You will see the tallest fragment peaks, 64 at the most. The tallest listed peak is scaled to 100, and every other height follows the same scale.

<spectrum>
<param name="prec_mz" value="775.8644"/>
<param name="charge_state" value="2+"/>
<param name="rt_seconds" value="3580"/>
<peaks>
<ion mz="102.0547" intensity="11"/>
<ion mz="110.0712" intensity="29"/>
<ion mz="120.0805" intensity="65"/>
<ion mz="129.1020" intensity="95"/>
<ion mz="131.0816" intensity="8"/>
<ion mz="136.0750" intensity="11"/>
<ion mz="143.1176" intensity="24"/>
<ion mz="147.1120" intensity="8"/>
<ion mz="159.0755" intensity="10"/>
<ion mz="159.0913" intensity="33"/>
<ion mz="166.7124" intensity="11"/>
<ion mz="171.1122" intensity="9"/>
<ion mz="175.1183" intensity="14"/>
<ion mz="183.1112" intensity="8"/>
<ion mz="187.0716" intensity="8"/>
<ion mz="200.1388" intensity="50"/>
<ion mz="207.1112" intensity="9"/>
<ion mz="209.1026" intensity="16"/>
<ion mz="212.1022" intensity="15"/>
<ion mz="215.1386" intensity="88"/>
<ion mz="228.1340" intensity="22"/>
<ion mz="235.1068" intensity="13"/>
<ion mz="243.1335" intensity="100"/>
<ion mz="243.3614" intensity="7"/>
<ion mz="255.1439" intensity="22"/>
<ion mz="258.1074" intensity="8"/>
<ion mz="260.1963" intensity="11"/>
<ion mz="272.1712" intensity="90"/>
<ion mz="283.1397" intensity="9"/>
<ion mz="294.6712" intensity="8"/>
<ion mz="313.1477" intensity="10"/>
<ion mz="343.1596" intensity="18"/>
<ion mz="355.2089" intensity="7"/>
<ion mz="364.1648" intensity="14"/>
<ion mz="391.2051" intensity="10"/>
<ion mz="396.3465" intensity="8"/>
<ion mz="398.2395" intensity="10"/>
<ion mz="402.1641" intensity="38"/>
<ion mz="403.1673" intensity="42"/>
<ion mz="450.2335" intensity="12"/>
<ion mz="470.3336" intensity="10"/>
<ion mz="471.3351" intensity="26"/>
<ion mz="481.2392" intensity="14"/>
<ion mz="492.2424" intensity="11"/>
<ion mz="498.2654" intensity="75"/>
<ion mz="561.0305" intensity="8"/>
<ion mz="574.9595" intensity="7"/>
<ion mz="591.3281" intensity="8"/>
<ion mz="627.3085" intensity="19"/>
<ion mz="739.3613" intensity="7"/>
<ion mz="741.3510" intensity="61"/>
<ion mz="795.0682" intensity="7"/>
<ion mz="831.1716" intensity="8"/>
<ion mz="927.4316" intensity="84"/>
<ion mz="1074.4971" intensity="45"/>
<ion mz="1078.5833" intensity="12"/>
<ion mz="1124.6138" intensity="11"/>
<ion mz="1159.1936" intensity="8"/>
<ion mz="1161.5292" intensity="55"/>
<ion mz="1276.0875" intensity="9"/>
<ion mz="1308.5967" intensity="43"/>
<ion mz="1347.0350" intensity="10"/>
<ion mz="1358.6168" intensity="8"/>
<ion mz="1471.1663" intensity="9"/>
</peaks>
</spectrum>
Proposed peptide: LEFSFWNEPQ[+0.9840]PR
Confidence in the match: secure, 99%
Next best: none close
Modifications: deamidation on Q10
Calculated monoisotopic mass: 1549.7201 Da
Matched intensity: 55%
Cleavages seen: 9 of 11
Protein's organism: Homo sapiens
Residues whose order the peaks leave open: L1-E2, P9-Q10
Peaks accounted for: 175.1183 y_1 | 272.1712 y_2 | 498.2654 y_4 | 627.3085 y_5 | 741.3510 y_6 | 927.4316 y_7 | 1074.4971 y_8 | 1161.5292 y_9 | 1308.5967 y_10 | 243.1335 b_2 | 255.1439 y_2-17 | 481.2392 y_4-17 | 215.1386 a_2 | 207.1112 int(FS-28) | 235.1068 int(FS) | 102.0547 immonium E | 120.0805 immonium F | 159.0913 immonium W

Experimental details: organism=Homo sapiens. Recorded for this sample: clinical group: histologically normal; time: adult; material: liver; extract: basic reversed-phase peptide fractionation; method: basic reversed-phase fractionation, LTQ Orbitrap Velos; fraction: 18. Fragment ions were generated by HCD.